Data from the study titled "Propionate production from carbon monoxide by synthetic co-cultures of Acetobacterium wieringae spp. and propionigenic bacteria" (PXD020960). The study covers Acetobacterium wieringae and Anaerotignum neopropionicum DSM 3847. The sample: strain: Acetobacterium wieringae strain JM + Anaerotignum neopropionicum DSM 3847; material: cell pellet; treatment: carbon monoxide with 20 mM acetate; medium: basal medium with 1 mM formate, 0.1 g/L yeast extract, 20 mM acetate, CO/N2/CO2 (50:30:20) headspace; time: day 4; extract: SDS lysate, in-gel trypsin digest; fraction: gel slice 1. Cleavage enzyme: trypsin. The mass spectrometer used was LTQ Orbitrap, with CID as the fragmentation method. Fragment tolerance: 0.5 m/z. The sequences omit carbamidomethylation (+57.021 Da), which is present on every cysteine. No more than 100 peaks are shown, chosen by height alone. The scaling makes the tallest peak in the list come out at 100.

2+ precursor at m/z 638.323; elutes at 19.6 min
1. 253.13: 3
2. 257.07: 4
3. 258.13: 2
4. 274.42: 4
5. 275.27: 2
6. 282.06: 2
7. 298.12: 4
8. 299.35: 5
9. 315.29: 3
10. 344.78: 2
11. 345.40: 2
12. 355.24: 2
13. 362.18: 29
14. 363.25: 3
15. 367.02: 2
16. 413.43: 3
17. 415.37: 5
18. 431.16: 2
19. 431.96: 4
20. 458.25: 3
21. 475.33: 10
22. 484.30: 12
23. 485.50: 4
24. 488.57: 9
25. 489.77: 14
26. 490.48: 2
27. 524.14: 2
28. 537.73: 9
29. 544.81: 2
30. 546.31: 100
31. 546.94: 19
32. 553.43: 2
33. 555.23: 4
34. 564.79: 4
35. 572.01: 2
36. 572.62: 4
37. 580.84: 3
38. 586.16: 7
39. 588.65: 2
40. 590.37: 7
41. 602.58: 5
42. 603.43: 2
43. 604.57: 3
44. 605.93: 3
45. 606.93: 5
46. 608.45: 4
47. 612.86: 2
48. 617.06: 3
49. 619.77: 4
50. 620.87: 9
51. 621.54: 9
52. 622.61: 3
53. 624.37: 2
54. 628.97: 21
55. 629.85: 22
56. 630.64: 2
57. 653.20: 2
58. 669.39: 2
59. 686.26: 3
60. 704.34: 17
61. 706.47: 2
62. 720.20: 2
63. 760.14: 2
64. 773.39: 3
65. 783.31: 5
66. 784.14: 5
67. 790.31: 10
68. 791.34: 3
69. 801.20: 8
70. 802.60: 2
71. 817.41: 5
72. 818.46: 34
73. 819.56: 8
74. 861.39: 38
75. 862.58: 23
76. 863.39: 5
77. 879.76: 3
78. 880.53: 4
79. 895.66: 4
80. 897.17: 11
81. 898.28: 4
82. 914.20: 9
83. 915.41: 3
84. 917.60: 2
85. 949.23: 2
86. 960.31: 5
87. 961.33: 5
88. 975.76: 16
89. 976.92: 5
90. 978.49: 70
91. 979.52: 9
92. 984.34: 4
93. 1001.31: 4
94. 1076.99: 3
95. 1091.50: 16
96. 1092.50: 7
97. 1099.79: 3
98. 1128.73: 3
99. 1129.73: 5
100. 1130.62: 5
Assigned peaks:
ion	m/z
y(3)	362.18
y(4)	475.33
y(5)	590.37
y(6)	704.34
y(7)	818.46
y(8)	978.49
y(8)(2+)	489.77
y(9)	1091.50
y(9)(2+)	546.31
b(3)	298.12
b(7)	801.20
b(8)	914.20
b(9)	1001.31
y(8)-H2O	960.31
b(5)-NH3	555.23
b(7)-H2O	783.31
b(9)-NH3	984.34
y(3)+i	363.25
y(7)+i	819.56
y(8)+i	979.52
y(9)+i	1092.50
Interpretation: ALLCNNDLSQK
Certainty: 0.99
PTMs: only the fixed ones | Intensity explained: 47% | Source protein: HAMP domain-containing protein (FXB42_13780, A0A5D0WIE9) | Organism: Acetobacterium wieringae | Termini: one end was not made by the enzyme